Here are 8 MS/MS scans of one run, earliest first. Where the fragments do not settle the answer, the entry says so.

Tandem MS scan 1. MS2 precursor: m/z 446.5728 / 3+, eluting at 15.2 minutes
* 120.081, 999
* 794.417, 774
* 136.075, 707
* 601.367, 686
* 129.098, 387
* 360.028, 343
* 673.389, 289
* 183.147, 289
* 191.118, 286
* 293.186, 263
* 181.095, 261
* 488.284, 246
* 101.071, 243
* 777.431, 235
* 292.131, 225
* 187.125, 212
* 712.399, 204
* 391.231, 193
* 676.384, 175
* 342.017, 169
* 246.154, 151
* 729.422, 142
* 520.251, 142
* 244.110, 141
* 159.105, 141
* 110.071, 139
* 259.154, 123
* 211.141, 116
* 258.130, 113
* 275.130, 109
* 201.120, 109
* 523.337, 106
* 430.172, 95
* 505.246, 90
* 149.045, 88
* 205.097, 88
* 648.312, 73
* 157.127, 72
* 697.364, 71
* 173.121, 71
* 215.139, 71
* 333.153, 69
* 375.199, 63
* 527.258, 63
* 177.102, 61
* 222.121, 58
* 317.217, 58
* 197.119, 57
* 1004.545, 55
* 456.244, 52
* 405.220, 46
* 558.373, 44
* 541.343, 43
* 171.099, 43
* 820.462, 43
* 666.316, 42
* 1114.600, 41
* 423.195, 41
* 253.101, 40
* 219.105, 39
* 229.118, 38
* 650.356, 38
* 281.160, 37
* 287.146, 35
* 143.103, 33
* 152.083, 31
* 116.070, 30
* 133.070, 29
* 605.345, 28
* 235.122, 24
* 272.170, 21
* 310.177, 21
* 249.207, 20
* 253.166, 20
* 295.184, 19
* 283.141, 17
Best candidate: FGQPLPGLHDQK via the M+1 peak
Certainty: low, 40%
Other candidates: something unlisted [low, 60%]
Ions assigned: imm. Q (101.071) | imm. H (110.071) | imm. F (120.081) | a2+ (177.102) | b2+ (205.097) | int GQP (283.141) | b3+ (333.153) | int GLHD (423.195) | int PGLHD (520.251) | y4+ (527.258) | int PGLHDQ (648.312) | b7+ (697.364) | y7+ (794.417) | y9+ (1004.545) | y10-H2O+ (1114.600)

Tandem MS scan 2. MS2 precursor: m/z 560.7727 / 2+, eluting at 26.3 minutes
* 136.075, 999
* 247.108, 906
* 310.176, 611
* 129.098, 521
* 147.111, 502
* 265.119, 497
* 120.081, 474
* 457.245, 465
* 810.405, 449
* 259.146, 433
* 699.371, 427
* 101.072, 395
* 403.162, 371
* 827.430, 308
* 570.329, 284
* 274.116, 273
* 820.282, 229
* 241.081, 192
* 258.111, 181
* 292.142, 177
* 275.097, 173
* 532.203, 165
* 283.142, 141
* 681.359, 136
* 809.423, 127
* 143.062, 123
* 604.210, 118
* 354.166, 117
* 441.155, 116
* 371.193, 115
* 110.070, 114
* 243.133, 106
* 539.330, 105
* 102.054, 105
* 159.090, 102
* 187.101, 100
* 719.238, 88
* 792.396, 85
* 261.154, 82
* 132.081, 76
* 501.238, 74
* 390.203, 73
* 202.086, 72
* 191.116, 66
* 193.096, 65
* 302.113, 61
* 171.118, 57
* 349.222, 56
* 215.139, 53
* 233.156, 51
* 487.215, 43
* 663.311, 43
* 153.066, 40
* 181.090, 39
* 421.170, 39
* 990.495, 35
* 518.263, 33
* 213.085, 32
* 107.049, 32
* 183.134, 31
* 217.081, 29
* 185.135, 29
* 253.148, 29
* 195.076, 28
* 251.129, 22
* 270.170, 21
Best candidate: EYQELFYK via the M+1 peak
Certainty: very high, 99%
Other candidates: -
Modifications: none | Theoretical neutral mass: 1118.5284 Da | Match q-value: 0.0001 | Order not shown by the fragments: none
Ions assigned: imm. Q (101.072) | a1+ (102.054) | imm. F (120.081) | imm. Y (136.075) | y1+ (147.111) | int EL-CO (215.139) | int EL (243.133) | int QE (258.111) | a2+ (265.119) | y2+ (310.176) | int QEL (371.193) | int ELF (390.203) | b3-H2O+ (403.162) | b3+ (421.170) | y3+ (457.245) | int QELF (518.263) | b4-H2O+ (532.203) | y4+ (570.329) | y5-H2O+ (681.359) | y5+ (699.371) | y6-H2O+ (809.423) | y6-NH3+ (810.405) | y6+ (827.430) | y7+ (990.495)

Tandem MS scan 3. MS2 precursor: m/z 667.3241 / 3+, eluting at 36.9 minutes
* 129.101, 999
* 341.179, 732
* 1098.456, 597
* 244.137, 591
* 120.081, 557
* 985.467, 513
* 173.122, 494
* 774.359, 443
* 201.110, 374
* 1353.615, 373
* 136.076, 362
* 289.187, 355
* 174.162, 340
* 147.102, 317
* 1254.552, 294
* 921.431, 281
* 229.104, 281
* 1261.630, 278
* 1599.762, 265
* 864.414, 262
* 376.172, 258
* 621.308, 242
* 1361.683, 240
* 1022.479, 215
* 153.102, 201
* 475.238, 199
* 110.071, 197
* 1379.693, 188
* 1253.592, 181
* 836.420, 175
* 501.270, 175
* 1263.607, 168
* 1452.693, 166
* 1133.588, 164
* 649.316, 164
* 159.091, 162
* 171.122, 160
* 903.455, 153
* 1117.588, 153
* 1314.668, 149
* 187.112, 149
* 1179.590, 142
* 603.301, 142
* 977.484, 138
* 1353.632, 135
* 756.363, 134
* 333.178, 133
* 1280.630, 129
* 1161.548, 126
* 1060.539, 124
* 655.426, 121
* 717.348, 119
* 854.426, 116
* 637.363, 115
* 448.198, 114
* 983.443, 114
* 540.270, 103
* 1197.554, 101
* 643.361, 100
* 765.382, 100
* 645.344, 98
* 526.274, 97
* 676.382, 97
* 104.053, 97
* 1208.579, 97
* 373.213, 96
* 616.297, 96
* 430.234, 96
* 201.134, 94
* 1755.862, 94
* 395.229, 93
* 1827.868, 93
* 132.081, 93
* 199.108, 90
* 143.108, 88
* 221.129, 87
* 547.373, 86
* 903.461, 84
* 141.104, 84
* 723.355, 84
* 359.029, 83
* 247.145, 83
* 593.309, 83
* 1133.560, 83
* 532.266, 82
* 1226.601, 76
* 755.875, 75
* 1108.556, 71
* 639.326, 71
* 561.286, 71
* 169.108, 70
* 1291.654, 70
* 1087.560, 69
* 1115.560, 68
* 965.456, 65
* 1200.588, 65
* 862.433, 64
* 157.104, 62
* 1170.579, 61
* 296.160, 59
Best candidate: GWNVNHGVITFGTDAGPEK via the M+1 peak
Certainty: high, 95%
Other candidates: -
Modifications: none | Theoretical neutral mass: 1997.9595 Da | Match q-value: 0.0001 | Order not shown by the fragments: G1-W2, N3-H6, G7-V8, P17-K19
Ions assigned: imm. H (110.071) | imm. F (120.081) | y1-H2O+ (129.101) | imm. W (159.091) | y3+ (373.213) | y4+ (430.234) | y5+ (501.270) | y6+ (616.297) | y7+ (717.348) | y8-H2O+ (756.363) | y8+ (774.359) | a8+ (836.420) | b8+ (864.414) | y9+ (921.431) | b9+ (977.484) | y10+ (1022.479) | b10-H2O+ (1060.539) | b11-NH3+ (1208.579) | y13+ (1291.654) | y17+ (1755.862)

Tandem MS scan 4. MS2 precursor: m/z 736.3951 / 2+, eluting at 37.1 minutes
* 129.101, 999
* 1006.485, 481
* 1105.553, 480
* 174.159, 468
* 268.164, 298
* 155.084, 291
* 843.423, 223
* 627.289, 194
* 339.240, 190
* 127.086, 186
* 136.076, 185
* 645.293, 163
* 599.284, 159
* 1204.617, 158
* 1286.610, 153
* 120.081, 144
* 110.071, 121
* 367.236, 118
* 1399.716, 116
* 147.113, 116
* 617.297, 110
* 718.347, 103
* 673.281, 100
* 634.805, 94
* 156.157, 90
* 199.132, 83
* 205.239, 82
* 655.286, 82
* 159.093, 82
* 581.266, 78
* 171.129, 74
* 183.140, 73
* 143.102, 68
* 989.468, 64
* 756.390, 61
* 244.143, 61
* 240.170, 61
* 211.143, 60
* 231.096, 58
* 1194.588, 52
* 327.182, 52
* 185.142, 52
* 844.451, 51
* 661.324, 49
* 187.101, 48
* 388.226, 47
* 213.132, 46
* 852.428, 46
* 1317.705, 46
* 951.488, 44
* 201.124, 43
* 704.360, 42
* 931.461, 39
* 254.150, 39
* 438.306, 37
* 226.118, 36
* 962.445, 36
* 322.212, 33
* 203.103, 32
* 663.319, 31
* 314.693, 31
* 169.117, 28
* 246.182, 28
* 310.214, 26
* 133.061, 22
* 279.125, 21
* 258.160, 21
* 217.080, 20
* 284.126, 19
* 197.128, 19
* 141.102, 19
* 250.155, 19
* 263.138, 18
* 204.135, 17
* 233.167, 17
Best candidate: GPLVVYSQDN[Ammonia-loss]GLVK
Certainty: low, 60%
Other candidates: GPLVVYSQ[Ammonia-loss]DNGLVK [very low, 10%]; something unlisted [very low, 30%]
Positional isomers that this scan does not fully resolve.
Ions assigned (best match): a2+ (127.086) | y1-H2O+ (129.101) | imm. Y (136.076) | y1+ (147.113) | b2+ (155.084) | a3+ (240.170) | y2+ (246.182) | b3-H2O+ (250.155) | b3+ (268.164) | int PLV (310.214) | a4+ (339.240) | b4+ (367.236) | y7+ (756.390) | y8+ (843.423) | b8+ (844.451) | y9-NH3+ (989.468) | y9+ (1006.485) | y10+ (1105.553) | y11+ (1204.617) | y12+ (1317.705)

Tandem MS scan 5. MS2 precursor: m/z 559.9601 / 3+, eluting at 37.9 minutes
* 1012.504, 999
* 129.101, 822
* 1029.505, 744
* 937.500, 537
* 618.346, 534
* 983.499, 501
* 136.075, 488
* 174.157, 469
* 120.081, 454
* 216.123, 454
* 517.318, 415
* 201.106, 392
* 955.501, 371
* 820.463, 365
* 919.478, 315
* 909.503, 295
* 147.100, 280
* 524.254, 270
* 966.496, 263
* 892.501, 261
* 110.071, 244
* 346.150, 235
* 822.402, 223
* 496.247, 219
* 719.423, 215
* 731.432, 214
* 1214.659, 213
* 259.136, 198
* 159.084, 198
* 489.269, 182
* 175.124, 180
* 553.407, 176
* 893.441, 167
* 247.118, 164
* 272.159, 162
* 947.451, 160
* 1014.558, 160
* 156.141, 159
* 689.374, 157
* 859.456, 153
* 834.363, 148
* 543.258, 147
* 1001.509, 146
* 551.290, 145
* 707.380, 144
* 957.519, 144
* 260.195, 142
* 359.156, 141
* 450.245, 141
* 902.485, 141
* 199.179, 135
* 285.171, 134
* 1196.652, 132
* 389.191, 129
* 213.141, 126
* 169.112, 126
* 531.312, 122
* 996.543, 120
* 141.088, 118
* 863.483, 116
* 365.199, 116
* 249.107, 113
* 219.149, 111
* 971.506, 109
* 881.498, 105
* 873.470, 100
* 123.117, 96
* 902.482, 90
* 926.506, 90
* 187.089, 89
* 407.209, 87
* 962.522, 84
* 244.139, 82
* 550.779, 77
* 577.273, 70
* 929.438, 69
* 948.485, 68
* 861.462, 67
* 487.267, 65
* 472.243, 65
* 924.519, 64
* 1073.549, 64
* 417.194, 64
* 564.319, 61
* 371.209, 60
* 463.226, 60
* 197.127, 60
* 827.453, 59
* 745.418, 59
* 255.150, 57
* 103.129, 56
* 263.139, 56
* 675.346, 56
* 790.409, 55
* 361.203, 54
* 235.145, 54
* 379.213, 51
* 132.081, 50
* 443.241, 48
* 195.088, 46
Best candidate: EAVYSLGHTGLVQFR via the M+1 peak
Certainty: moderate, 75%
Other candidates: something unlisted [very low, 25%]
Ions assigned: imm. H (110.071) | imm. F (120.081) | imm. Y (136.075) | a3+ (272.159) | y3+ (450.245) | b4+ (463.226) | y10++ (564.319) | y12++ (689.374) | y6+ (719.423) | y7+ (820.463) | y8+ (957.519) | y9-H2O+ (996.543) | y9+ (1014.558) | y11-H2O+ (1196.652) | y11+ (1214.659)

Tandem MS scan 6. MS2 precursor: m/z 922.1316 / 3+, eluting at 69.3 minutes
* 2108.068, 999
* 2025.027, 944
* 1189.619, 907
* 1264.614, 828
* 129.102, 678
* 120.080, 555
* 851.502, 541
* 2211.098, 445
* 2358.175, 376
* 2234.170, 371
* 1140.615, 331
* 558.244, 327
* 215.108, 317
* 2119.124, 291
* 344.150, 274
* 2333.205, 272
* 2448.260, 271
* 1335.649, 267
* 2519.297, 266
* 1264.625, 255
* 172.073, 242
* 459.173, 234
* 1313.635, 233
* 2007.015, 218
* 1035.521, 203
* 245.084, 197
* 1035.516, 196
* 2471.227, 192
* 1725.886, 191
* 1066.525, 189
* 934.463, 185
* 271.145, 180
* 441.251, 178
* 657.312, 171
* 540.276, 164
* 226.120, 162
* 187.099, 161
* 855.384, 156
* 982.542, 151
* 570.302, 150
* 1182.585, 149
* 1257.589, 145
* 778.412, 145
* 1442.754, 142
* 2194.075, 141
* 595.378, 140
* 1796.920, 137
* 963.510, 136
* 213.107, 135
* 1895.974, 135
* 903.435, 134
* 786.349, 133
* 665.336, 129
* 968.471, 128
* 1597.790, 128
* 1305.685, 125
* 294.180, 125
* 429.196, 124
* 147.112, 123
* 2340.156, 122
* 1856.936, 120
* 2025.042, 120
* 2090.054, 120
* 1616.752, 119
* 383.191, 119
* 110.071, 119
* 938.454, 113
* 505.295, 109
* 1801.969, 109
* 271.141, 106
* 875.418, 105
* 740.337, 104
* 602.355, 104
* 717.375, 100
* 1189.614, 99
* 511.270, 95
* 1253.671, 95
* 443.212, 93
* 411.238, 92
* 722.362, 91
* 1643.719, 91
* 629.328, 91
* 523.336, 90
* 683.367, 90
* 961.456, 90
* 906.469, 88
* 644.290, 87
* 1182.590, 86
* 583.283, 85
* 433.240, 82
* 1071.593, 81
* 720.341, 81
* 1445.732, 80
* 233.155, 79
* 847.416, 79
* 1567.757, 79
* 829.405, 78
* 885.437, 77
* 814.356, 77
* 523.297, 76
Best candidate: VDVDEVPDVAKNN[Deamidated]DISAMPTLVFFK
Certainty: low, 50%
Other candidates: VDVDEVPDVAKN[Deamidated]NDISAMPTLVFFK [low, 45%]
Positional isomers that this scan does not fully resolve.
Ions assigned (best match): imm. F (120.080) | y1-H2O+ (129.102) | y1+ (147.112) | y2+ (294.180) | int PDVA (383.191) | b4+ (429.196) | y3+ (441.251) | int VDEV (443.212) | int DVDE (459.173) | y4-NH3+ (523.297) | b5+ (558.244) | b6+ (657.312) | y7+ (851.502) | b9+ (968.471) | y8+ (982.542) | y10+ (1140.615) | b12-NH3+ (1264.614) | y14+ (1597.790) | y15+ (1725.886) | y16+ (1796.920) | y17+ (1895.974) | y19-H2O+ (2090.054) | y19+ (2108.068) | b23+ (2471.227)

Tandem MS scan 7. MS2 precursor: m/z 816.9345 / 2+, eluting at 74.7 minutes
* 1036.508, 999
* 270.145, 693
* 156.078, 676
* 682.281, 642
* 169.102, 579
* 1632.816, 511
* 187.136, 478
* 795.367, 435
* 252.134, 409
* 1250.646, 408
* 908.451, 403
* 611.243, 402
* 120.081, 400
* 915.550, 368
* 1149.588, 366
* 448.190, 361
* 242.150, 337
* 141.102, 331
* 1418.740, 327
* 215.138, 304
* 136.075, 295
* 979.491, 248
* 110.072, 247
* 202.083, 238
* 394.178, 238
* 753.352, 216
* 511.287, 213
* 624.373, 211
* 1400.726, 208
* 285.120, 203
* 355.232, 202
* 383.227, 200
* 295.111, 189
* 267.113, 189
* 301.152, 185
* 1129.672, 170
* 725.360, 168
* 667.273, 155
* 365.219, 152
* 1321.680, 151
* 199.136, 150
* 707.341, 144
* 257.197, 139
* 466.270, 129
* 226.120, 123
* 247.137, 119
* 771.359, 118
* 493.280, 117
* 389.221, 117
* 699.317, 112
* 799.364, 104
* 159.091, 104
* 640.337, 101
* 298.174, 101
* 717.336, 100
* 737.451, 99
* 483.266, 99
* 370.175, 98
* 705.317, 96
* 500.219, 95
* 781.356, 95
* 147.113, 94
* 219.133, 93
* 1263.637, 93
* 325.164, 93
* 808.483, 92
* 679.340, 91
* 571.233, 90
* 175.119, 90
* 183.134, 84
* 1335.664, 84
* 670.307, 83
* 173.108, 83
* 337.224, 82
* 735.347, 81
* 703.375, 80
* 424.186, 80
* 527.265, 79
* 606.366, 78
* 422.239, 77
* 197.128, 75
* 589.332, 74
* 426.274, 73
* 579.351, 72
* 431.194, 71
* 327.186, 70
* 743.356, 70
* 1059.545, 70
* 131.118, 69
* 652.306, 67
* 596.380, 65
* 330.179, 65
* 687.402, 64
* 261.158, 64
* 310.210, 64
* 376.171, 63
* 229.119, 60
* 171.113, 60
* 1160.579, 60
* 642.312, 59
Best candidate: ITPATLGALIAYYEH
Certainty: very high, 99%
Other candidates: -
Modifications: none | Theoretical neutral mass: 1631.8559 Da | Error: -0.9 ppm | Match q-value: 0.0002 | Order not shown by the fragments: I1-T2
Ions assigned: imm. H (110.072) | imm. Y (136.075) | y1+ (156.078) | b2-H2O+ (197.128) | b2+ (215.138) | int LGA (242.150) | int TPA-H2O (252.134) | y2-H2O+ (267.113) | int TPA (270.145) | y2+ (285.120) | a4+ (355.232) | b4-H2O+ (365.219) | b4+ (383.227) | y3+ (448.190) | b5-H2O+ (466.270) | int PATLGA (511.287) | b6-H2O+ (579.351) | y4+ (611.243) | y5+ (682.281) | y6+ (795.367) | y7+ (908.451) | y8+ (979.491) | y9+ (1036.508) | y10+ (1149.588) | y11+ (1250.646) | y12+ (1321.680) | y13-H2O+ (1400.726) | y13+ (1418.740)

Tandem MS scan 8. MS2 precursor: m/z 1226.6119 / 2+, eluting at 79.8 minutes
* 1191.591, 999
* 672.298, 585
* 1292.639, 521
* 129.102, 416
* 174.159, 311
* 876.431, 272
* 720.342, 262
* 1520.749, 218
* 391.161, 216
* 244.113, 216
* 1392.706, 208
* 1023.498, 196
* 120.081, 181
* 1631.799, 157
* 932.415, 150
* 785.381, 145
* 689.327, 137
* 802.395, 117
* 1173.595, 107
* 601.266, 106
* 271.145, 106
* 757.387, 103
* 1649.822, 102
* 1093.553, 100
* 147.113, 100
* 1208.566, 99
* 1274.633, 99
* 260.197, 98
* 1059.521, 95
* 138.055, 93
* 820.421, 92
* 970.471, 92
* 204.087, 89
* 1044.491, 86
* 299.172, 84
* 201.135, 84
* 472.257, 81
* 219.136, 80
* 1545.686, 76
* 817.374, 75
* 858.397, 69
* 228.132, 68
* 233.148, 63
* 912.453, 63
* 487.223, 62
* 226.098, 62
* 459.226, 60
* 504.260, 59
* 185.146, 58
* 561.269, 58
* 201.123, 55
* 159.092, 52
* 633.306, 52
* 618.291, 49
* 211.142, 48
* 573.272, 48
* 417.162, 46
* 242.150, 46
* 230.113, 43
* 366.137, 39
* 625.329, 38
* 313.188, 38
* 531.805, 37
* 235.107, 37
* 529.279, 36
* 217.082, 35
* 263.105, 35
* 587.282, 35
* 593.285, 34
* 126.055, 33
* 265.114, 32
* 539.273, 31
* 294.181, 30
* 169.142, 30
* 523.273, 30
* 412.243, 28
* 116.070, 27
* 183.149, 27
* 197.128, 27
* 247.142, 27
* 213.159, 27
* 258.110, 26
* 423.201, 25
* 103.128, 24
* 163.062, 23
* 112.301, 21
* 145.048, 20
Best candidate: QDFLNALQEVTPAFGVSEEDLK via the M+2 peak
Certainty: very high, 99%
Other candidates: -
Modifications: none | Theoretical neutral mass: 2449.2013 Da | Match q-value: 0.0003 | Order not shown by the fragments: Q1-F3, L4-N5, L7-Q8, P12-A13, E18-D20
Ions assigned: imm. F (120.081) | y1-H2O+ (129.102) | y1+ (147.113) | int VT (201.123) | int SE (217.082) | int QE-CO (230.113) | int DF-CO (235.107) | int LQ (242.150) | int QE (258.110) | y2+ (260.197) | int DF (263.105) | int LNA (299.172) | int ALQ (313.188) | b3+ (391.161) | int PAFGV (472.257) | b4-NH3+ (487.223) | b5-NH3+ (601.266) | b5+ (618.291) | y5+ (633.306) | b6-NH3+ (672.298) | b6+ (689.327) | y6+ (720.342) | b7-NH3+ (785.381) | y8+ (876.431) | b8-H2O+ (912.453) | y9+ (1023.498) | b9+ (1059.521) | y11+ (1191.591) | y12-H2O+ (1274.633) | y12+ (1292.639) | y14+ (1520.749) | b15+ (1631.799)

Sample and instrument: The protease here was trypsin.